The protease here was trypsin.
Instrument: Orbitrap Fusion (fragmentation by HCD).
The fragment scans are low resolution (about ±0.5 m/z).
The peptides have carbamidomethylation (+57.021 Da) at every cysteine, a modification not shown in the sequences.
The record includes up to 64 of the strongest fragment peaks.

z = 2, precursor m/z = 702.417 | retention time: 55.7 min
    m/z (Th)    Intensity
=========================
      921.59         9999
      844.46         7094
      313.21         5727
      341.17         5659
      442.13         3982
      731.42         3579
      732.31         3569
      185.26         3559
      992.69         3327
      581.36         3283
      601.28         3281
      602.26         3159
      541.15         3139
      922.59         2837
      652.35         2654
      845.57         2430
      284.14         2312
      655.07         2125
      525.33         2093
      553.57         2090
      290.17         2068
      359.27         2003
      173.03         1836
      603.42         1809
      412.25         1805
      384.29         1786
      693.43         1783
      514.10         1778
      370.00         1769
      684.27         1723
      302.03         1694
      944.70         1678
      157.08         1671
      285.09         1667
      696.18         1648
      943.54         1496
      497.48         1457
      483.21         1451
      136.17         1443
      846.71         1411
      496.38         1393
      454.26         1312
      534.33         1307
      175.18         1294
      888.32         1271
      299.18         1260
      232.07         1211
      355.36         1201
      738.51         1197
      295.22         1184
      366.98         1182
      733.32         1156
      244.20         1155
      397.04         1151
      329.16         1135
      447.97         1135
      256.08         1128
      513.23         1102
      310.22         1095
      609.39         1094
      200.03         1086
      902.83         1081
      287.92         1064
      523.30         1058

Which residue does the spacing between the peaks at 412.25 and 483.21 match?
The two peaks differ by 70.96; this matches alanine (A), residue mass 71.04.

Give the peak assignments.
244.20 y2 +PK, 341.17 y3 +P, 921.59 y9, 992.69 y10 +A, 185.26 b2 +IA, 313.21 b3 +Q, 412.25 b4 +V, 483.21 b5 +A, 295.22 b3-H2O, 157.08 a2, 384.29 a4, 922.59 y9 isotope

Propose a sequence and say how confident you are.
IAQVAPLAEAVPPK [99%]

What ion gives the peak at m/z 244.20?
The peak at m/z 244.20 is the ion y2, which here means the last 2 residues (PK), charge 1+.

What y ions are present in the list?
y2, y3, y9 and y10.